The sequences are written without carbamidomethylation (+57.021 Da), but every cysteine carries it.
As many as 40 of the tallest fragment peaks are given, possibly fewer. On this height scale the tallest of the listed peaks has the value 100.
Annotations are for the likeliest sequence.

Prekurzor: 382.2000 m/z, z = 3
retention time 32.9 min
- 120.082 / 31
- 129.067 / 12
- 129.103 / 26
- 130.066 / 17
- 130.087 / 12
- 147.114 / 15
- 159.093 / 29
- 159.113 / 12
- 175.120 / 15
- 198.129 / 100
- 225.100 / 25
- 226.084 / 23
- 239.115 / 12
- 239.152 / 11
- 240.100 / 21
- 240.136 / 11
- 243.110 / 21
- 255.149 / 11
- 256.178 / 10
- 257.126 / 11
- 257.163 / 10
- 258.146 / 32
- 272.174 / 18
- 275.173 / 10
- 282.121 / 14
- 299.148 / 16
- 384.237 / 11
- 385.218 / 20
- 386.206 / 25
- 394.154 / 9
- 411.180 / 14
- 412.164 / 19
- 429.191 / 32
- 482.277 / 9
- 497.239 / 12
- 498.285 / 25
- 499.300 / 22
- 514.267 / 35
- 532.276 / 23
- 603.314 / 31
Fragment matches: 147.114: y1+ +K, 275.173: y2+ +Q, 532.276: y4+ +EQ, 603.314: y5+ +A, 243.110: b2+ +QN, 429.191: b3+ +W, 129.103: y1-H2O+, 130.087: y1-NH3+, 257.163: y2-H2O+, 258.146: y2-NH3+, 386.206: y3-NH3+, 514.267: y4-H2O+, 225.100: b2-H2O+, 226.084: b2-NH3+, 411.180: b3-H2O+, 412.164: b3-NH3+, 257.126: int QQ, 159.093: immonium W
Ranked matches:
1. QNWLAEQQK, confident, 99%
PTMs: none; Chemical formula: C50H77N15O16; Precursor error: +9.5 ppm; Share of listed intensity explained: 48%; Protein: Guanylate-binding protein 5 (GBP5, Q96PP8); Residues: 534-542; Species: Homo sapiens; Precursor neutral mass: 1143.578 Da

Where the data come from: Organism: Homo sapiens. Proteins were proteolysed with trypsin. Tandem mass spectra were obtained by HCD.